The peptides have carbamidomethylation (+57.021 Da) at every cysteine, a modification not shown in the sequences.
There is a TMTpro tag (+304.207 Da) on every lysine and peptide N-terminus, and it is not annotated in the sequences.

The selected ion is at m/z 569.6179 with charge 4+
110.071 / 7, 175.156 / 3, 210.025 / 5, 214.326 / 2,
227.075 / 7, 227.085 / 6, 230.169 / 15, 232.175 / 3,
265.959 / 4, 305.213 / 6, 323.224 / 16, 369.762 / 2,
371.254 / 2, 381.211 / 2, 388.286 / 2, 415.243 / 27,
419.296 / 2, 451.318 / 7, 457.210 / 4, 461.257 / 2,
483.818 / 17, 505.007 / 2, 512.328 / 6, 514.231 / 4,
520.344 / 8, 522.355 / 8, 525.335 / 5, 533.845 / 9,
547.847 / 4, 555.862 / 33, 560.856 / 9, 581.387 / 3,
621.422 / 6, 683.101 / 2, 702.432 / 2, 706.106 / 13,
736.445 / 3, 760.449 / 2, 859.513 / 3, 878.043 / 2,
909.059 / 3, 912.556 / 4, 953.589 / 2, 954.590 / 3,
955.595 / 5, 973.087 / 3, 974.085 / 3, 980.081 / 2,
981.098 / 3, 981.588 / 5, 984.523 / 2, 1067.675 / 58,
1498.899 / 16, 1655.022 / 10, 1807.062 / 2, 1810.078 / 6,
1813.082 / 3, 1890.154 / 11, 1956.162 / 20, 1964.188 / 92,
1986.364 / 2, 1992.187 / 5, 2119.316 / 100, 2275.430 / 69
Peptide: KLKQEDVAK
Match probability: 90%
Modified residues: only the fixed ones | Monoisotopic mass: 2274.4417 Da | Mass error: +0.3 ppm | Share of listed intensity explained: 16% | Cleavages seen: 4 of 8 | Order taken from the database: K1-E5
Marked peaks:
| m/z | ion |
|---|---|
| 2275.430 | parent |
| 1655.022 | b6 |
| 522.355 | y2 |
| 451.318 | y1 |
| 621.422 | y3 |
| 305.213 | intact tag |
| 736.445 | y4 |

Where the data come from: Digestion protease: trypsin. Spectrometer: Orbitrap Exploris 480. Charge deconvolution was applied to those fragments whose charge was readable.